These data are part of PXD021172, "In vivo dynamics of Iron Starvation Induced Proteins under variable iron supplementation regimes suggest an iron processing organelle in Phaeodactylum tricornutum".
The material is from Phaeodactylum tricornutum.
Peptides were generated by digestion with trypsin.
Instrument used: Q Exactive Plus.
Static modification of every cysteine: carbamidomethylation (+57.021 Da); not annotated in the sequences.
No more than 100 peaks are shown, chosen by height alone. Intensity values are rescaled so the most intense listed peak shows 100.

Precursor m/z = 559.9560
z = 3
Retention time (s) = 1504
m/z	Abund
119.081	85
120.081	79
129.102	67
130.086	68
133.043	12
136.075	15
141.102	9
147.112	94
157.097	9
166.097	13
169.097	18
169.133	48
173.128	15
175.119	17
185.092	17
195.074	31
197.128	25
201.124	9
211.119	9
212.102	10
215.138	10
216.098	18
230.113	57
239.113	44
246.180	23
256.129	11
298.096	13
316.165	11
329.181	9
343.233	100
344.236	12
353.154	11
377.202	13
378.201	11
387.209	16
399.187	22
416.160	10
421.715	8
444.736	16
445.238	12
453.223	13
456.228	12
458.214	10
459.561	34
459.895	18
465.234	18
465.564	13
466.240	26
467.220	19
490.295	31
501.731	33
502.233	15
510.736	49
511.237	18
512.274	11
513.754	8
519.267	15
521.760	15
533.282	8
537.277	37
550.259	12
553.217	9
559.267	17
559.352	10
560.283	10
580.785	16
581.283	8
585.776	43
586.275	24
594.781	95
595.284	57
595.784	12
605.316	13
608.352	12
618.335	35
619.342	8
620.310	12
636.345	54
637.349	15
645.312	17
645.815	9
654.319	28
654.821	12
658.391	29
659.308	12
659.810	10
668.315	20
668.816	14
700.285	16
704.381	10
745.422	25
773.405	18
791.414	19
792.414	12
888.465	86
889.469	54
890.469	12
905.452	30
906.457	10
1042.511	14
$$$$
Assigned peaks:
m/z 343.233: y3
m/z 594.781: b11++
m/z 147.112: y1
m/z 120.081: imm F
m/z 130.086: y1-NH3
m/z 129.102: y1-H2O
m/z 595.284: b11++ 13C
m/z 636.345: b6
m/z 510.736: b9++
m/z 169.133: int(PV-CO)
m/z 239.113: b2
m/z 585.776: b11-H2O++
m/z 537.277: b5
m/z 618.335: b6-H2O
m/z 501.731: b9-H2O++
m/z 905.452: y8
m/z 658.391: y6
m/z 466.240: b4
m/z 745.422: y7
m/z 197.128: int(PV)
m/z 586.275: b11-H2O++ 13C
m/z 246.180: y2
m/z 668.315: b12++
m/z 467.220: b8++
m/z 511.237: b9++ 13C
m/z 773.405: b7
m/z 169.097: int(PA)
m/z 216.098: int(TN)
m/z 185.092: int(SP)
m/z 387.209: b7++
m/z 519.267: b5-H2O
m/z 502.233: b9-H2O++ 13C
m/z 637.349: b6 13C
m/z 521.760: y9++
m/z 1042.511: y9
m/z 668.816: b12++ 13C
m/z 298.096: int(HC)
m/z 133.043: imm C(cam)
m/z 550.259: b10-H2O++
m/z 608.352: a6
m/z 595.784: b11++ 13C2
m/z 659.308: b12-H2O++
m/z 344.236: y3 13C
m/z 316.165: int(PAF)
m/z 256.129: int(SPA)
m/z 353.154: b3
m/z 906.457: y8 13C
m/z 416.160: int(CSPA)
m/z 458.214: b8-H2O++
m/z 659.810: b12-H2O++ 13C
m/z 157.097: int(SP-CO)
m/z 141.102: int(PA-CO)
m/z 211.119: a2
m/z 329.181: int(TNI)
m/z 619.342: b6-H2O 13C
Interpretation: HTNIAVHCSPAFPVK
Estimated probability: 0.99
Calculated monoisotopic mass: 1676.8457 Da | Matched intensity: 63% | Bond coverage: 12 of 14 | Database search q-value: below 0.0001 | Source protein: Small ribosomal subunit protein uS17 N-terminal domain-containing protein (PHATRDRAFT_28562, B7G2U6) | Order not shown by the fragments: H1-T2, P10-A11
Apparently also in the isolation window: TQPSVDLTEK [z=2] - b2 230.113, y3 377.202, y5 605.316, y6 704.381, y7 791.414, y8 888.465